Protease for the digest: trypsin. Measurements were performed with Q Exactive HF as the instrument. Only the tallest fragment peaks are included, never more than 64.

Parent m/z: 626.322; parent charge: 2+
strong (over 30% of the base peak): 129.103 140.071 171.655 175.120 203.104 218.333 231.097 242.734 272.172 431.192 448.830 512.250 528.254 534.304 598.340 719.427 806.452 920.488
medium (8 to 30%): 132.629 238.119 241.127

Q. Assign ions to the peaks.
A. y1 175.120, y2 272.172, y4 534.304, y6 719.427, y7 806.452, y8 920.488, b2 231.097, a2 203.104

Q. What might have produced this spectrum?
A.
1. TETNSGKYVPR | secure, 99%

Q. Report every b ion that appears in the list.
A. b2.

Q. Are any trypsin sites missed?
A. Total missed: 1 (after K7).

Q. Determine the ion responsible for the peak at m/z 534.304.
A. The signal at m/z 534.304 corresponds to y4, namely the last 4 residues (YVPR), charge 1+.

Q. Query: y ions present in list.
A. y1, y2, y4, y6, y7 and y8.